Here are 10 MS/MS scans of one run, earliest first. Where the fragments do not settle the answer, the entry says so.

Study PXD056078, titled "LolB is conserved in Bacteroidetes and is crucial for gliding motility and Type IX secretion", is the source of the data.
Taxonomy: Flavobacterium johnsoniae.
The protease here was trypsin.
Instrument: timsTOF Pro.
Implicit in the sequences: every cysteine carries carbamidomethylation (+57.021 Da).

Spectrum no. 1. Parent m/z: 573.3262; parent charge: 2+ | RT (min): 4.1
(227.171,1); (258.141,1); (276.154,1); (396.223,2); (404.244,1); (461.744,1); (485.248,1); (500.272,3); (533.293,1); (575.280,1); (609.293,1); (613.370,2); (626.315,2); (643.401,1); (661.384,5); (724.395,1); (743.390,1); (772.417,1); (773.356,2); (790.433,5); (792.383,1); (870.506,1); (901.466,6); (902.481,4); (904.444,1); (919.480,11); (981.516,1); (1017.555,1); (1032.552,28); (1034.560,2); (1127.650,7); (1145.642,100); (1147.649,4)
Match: ILEEKEKEK
Match probability: 0.99
Next best: nothing close
Modified residues: none | Explained intensity: 83% | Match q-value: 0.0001
Peak assignments:
(227.171,1) <b2>; (258.141,1) <y2-H2O>; (276.154,1) <y2>; (396.223,2) <none>; (404.244,1) <y3>; (461.744,1) <none>; (485.248,1) <none>; (500.272,3) <b8 2+>; (533.293,1) <y4>; (575.280,1) <none>; (609.293,1) <none>; (613.370,2) <none>; (626.315,2) <none>; (643.401,1) <none>; (661.384,5) <y5>; (724.395,1) <b6-H2O>; (743.390,1) <none>; (772.417,1) <y6-H2O>; (773.356,2) <none>; (790.433,5) <y6>; (792.383,1) <none>; (870.506,1) <b7>; (901.466,6) <y7-H2O>; (902.481,4) <none>; (904.444,1) <none>; (919.480,11) <y7>; (981.516,1) <b8-H2O>; (1017.555,1) <none>; (1032.552,28) <y8>; (1034.560,2) <none>; (1127.650,7) <none>; (1145.642,100) <p>; (1147.649,4) <none>

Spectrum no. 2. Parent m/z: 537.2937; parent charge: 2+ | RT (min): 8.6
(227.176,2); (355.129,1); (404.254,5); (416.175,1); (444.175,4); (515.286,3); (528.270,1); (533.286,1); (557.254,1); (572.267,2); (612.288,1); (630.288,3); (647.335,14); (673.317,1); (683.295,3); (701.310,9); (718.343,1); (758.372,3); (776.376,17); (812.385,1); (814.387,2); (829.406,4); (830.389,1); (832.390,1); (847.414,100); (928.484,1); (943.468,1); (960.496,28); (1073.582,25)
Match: IIAENEKEK
Match probability: 0.99
Next best: nothing close
Modified residues: none | Explained intensity: 87% | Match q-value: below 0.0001
Peak assignments:
(227.176,2) <b2>; (355.129,1) <none>; (404.254,5) <y3>; (416.175,1) <none>; (444.175,4) <int. AENE>; (515.286,3) <y4-H2O>; (528.270,1) <none>; (533.286,1) <y4>; (557.254,1) <none>; (572.267,2) <none>; (612.288,1) <none>; (630.288,3) <none>; (647.335,14) <y5>; (673.317,1) <none>; (683.295,3) <none>; (701.310,9) <none>; (718.343,1) <none>; (758.372,3) <y6-H2O>; (776.376,17) <y6>; (812.385,1) <none>; (814.387,2) <none>; (829.406,4) <y7-H2O>; (830.389,1) <y7-NH3>; (832.390,1) <none>; (847.414,100) <y7>; (928.484,1) <none>; (943.468,1) <y8-NH3>; (960.496,28) <y8>; (1073.582,25) <p>

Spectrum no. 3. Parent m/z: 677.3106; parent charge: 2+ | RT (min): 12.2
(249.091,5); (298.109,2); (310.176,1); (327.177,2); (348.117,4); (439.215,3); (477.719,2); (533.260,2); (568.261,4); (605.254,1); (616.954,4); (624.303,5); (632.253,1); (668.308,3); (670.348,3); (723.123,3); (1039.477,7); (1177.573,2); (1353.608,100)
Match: CPGSEVREEYK
Match probability: 0.90
Next best: nothing close
Modified residues: only the fixed ones | Explained intensity: 72% | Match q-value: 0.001
Peak assignments:
(249.091,5) <none>; (298.109,2) <none>; (310.176,1) <y2>; (327.177,2) <none>; (348.117,4) <none>; (439.215,3) <y3>; (477.719,2) <none>; (533.260,2) <none>; (568.261,4) <y4>; (605.254,1) <none>; (616.954,4) <none>; (624.303,5) <none>; (632.253,1) <none>; (668.308,3) <p-H2O 2+>; (670.348,3) <none>; (723.123,3) <none>; (1039.477,7) <none>; (1177.573,2) <none>; (1353.608,100) <p>

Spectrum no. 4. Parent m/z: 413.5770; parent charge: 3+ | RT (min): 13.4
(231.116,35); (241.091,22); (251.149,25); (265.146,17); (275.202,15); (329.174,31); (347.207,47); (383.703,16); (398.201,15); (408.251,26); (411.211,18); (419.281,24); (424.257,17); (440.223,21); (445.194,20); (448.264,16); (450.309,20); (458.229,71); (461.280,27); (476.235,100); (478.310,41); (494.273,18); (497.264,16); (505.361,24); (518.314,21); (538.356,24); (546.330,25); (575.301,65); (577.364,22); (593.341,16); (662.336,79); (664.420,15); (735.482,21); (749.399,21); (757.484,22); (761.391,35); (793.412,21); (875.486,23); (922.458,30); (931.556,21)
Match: VKHLVSVEEAK
Match probability: 0.90
Next best: nothing close
Modified residues: none | Explained intensity: 45% | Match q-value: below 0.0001
Peak assignments:
(231.116,35) <none>; (241.091,22) <none>; (251.149,25) <int. HL>; (265.146,17) <none>; (275.202,15) <none>; (329.174,31) <none>; (347.207,47) <none>; (383.703,16) <none>; (398.201,15) <none>; (408.251,26) <none>; (411.211,18) <none>; (419.281,24) <none>; (424.257,17) <none>; (440.223,21) <none>; (445.194,20) <int. SVEE>; (448.264,16) <none>; (450.309,20) <none>; (458.229,71) <y4-H2O>; (461.280,27) <b4-NH3>; (476.235,100) <y4>; (478.310,41) <b4>; (494.273,18) <none>; (497.264,16) <y9-H2O 2+>; (505.361,24) <none>; (518.314,21) <none>; (538.356,24) <none>; (546.330,25) <none>; (575.301,65) <y5>; (577.364,22) <none>; (593.341,16) <none>; (662.336,79) <y6>; (664.420,15) <b6>; (735.482,21) <none>; (749.399,21) <none>; (757.484,22) <none>; (761.391,35) <y7>; (793.412,21) <none>; (875.486,23) <b8-NH3>; (922.458,30) <none>; (931.556,21) <none>

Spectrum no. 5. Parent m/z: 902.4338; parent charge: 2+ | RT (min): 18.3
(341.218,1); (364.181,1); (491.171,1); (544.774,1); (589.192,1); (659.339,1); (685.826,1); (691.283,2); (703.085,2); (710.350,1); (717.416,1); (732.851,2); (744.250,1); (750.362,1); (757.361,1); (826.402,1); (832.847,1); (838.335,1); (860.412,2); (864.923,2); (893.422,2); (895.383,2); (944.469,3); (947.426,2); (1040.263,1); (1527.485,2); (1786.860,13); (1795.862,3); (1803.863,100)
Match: QKNSSSDISPTAGQMPR
Match probability: 0.60
Next best: nothing close
Peak assignments:
(341.218,1) <none>; (364.181,1) <none>; (491.171,1) <none>; (544.774,1) <none>; (589.192,1) <none>; (659.339,1) <y6>; (685.826,1) <none>; (691.283,2) <none>; (703.085,2) <none>; (710.350,1) <none>; (717.416,1) <none>; (732.851,2) <none>; (744.250,1) <none>; (750.362,1) <none>; (757.361,1) <none>; (826.402,1) <none>; (832.847,1) <none>; (838.335,1) <none>; (860.412,2) <b8>; (864.923,2) <none>; (893.422,2) <p-H2O 2+>; (895.383,2) <none>; (944.469,3) <y9>; (947.426,2) <b9>; (1040.263,1) <none>; (1527.485,2) <none>; (1786.860,13) <none>; (1795.862,3) <none>; (1803.863,100) <p>

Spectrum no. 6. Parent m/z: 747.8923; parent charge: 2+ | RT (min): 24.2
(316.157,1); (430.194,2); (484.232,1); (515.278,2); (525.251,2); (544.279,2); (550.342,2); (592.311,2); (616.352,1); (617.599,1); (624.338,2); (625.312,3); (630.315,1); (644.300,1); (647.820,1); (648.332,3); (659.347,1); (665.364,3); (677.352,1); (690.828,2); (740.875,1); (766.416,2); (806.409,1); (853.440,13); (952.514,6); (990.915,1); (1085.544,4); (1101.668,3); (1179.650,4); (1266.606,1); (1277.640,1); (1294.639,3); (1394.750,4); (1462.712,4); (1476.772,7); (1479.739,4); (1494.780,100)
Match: TVDNLVSTDKQFK
Match probability: 0.99
Next best: nothing close
Modified residues: none | Explained intensity: 75% | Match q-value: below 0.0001
Peak assignments:
(316.157,1) <none>; (430.194,2) <b4>; (484.232,1) <none>; (515.278,2) <none>; (525.251,2) <none>; (544.279,2) <none>; (550.342,2) <y4>; (592.311,2) <b11-H2O 2+>; (616.352,1) <none>; (617.599,1) <none>; (624.338,2) <b6-H2O>; (625.312,3) <b6-NH3>; (630.315,1) <none>; (644.300,1) <none>; (647.820,1) <none>; (648.332,3) <y5-NH3>; (659.347,1) <none>; (665.364,3) <y5>; (677.352,1) <none>; (690.828,2) <none>; (740.875,1) <none>; (766.416,2) <y6>; (806.409,1) <none>; (853.440,13) <y7>; (952.514,6) <y8>; (990.915,1) <none>; (1085.544,4) <none>; (1101.668,3) <none>; (1179.650,4) <y10>; (1266.606,1) <none>; (1277.640,1) <y11-NH3>; (1294.639,3) <y11>; (1394.750,4) <none>; (1462.712,4) <none>; (1476.772,7) <none>; (1479.739,4) <none>; (1494.780,100) <p>

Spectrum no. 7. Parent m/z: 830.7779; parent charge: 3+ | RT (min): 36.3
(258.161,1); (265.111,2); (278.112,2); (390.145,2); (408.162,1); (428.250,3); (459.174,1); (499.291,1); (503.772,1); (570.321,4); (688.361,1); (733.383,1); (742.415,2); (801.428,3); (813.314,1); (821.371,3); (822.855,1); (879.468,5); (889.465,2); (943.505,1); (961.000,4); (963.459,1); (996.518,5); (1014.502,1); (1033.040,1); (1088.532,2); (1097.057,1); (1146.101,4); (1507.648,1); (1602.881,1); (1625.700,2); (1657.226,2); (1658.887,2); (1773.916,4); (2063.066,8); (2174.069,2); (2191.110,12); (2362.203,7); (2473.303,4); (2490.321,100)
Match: KAVEAAYGVTIVSVNTMNVRPDR
Match probability: 0.90
Next best: nothing close
Modified residues: none | Explained intensity: 73% | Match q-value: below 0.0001
Peak assignments:
(258.161,1) <none>; (265.111,2) <none>; (278.112,2) <none>; (390.145,2) <none>; (408.162,1) <none>; (428.250,3) <b4>; (459.174,1) <none>; (499.291,1) <b5>; (503.772,1) <none>; (570.321,4) <b6>; (688.361,1) <none>; (733.383,1) <b7>; (742.415,2) <none>; (801.428,3) <y14 2+>; (813.314,1) <none>; (821.371,3) <none>; (822.855,1) <none>; (879.468,5) <y16 2+>; (889.465,2) <b9>; (943.505,1) <none>; (961.000,4) <y17 2+>; (963.459,1) <none>; (996.518,5) <y18 2+>; (1014.502,1) <none>; (1033.040,1) <none>; (1088.532,2) <none>; (1097.057,1) <none>; (1146.101,4) <y21 2+>; (1507.648,1) <none>; (1602.881,1) <none>; (1625.700,2) <none>; (1657.226,2) <none>; (1658.887,2) <none>; (1773.916,4) <none>; (2063.066,8) <y19>; (2174.069,2) <y20-H2O>; (2191.110,12) <none>; (2362.203,7) <y22>; (2473.303,4) <none>; (2490.321,100) <p>

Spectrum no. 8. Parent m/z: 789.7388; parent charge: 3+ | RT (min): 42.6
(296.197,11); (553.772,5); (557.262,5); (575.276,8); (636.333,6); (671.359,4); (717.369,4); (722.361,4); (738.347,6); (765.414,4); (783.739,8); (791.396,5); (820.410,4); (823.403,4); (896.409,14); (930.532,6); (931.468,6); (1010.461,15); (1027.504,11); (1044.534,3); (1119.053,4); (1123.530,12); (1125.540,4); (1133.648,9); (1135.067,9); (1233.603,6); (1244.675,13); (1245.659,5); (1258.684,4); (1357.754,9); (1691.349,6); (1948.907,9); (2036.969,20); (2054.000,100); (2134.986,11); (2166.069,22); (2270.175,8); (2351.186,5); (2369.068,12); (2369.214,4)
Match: VTLPYKIDWQLNGTYNGEQK
Match probability: 0.90
Next best: nothing close
Modified residues: none | Explained intensity: 60% | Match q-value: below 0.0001
Peak assignments:
(296.197,11) <b3-H2O>; (553.772,5) <none>; (557.262,5) <y5-H2O>; (575.276,8) <y5>; (636.333,6) <none>; (671.359,4) <none>; (717.369,4) <none>; (722.361,4) <none>; (738.347,6) <y6>; (765.414,4) <none>; (783.739,8) <p-H2O 3+>; (791.396,5) <none>; (820.410,4) <none>; (823.403,4) <none>; (896.409,14) <y8>; (930.532,6) <b8>; (931.468,6) <none>; (1010.461,15) <y9>; (1027.504,11) <y17 2+>; (1044.534,3) <none>; (1119.053,4) <none>; (1123.530,12) <y10>; (1125.540,4) <none>; (1133.648,9) <none>; (1135.067,9) <none>; (1233.603,6) <y11-H2O>; (1244.675,13) <b10>; (1245.659,5) <none>; (1258.684,4) <none>; (1357.754,9) <b11>; (1691.349,6) <none>; (1948.907,9) <none>; (2036.969,20) <y17-NH3>; (2054.000,100) <y17>; (2134.986,11) <none>; (2166.069,22) <none>; (2270.175,8) <none>; (2351.186,5) <none>; (2369.068,12) <none>; (2369.214,4) <none>

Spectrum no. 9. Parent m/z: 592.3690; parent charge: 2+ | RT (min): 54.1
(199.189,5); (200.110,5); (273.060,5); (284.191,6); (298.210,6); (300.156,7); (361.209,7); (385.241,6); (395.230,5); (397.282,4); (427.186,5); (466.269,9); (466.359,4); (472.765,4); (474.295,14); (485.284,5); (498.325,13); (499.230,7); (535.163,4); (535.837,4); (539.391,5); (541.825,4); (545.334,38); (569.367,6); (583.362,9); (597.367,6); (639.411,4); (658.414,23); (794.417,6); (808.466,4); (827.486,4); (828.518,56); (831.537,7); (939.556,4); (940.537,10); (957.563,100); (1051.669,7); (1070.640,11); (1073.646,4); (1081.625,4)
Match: LLEGILAIVDK
Match probability: 0.99
Next best: nothing close
Modified residues: none | Explained intensity: 68% | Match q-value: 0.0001
Peak assignments:
(199.189,5) <none>; (200.110,5) <none>; (273.060,5) <none>; (284.191,6) <none>; (298.210,6) <none>; (300.156,7) <int. LEG>; (361.209,7) <y3>; (385.241,6) <none>; (395.230,5) <b4-H2O>; (397.282,4) <int. LAIV>; (427.186,5) <none>; (466.269,9) <none>; (466.359,4) <none>; (472.765,4) <none>; (474.295,14) <y4>; (485.284,5) <none>; (498.325,13) <none>; (499.230,7) <none>; (535.163,4) <none>; (535.837,4) <y10 2+>; (539.391,5) <none>; (541.825,4) <none>; (545.334,38) <y5>; (569.367,6) <none>; (583.362,9) <p-H2O 2+>; (597.367,6) <none>; (639.411,4) <b6>; (658.414,23) <y6>; (794.417,6) <none>; (808.466,4) <none>; (827.486,4) <none>; (828.518,56) <y8>; (831.537,7) <none>; (939.556,4) <y9-H2O>; (940.537,10) <y9-NH3>; (957.563,100) <y9>; (1051.669,7) <none>; (1070.640,11) <y10>; (1073.646,4) <none>; (1081.625,4) <none>

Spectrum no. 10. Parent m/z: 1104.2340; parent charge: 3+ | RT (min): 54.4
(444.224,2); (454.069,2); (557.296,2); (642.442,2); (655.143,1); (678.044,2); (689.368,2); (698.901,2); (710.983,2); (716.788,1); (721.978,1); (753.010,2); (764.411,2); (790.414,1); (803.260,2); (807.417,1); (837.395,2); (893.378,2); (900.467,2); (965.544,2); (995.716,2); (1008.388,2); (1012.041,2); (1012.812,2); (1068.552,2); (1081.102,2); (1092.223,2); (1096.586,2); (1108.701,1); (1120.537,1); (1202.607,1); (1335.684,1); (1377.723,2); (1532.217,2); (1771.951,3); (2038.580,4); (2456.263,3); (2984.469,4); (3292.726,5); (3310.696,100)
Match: VAGVTESSFQLIDNINVGGQVKDVVYQFQR
Match probability: 0.60
Next best: nothing close
Peak assignments:
(444.224,2) <none>; (454.069,2) <none>; (557.296,2) <b6>; (642.442,2) <none>; (655.143,1) <none>; (678.044,2) <none>; (689.368,2) <none>; (698.901,2) <none>; (710.983,2) <none>; (716.788,1) <none>; (721.978,1) <none>; (753.010,2) <none>; (764.411,2) <none>; (790.414,1) <none>; (803.260,2) <none>; (807.417,1) <none>; (837.395,2) <none>; (893.378,2) <none>; (900.467,2) <none>; (965.544,2) <none>; (995.716,2) <none>; (1008.388,2) <none>; (1012.041,2) <none>; (1012.812,2) <none>; (1068.552,2) <none>; (1081.102,2) <none>; (1092.223,2) <none>; (1096.586,2) <y19 2+>; (1108.701,1) <none>; (1120.537,1) <none>; (1202.607,1) <none>; (1335.684,1) <none>; (1377.723,2) <y24 2+>; (1532.217,2) <none>; (1771.951,3) <none>; (2038.580,4) <none>; (2456.263,3) <none>; (2984.469,4) <y26>; (3292.726,5) <none>; (3310.696,100) <p>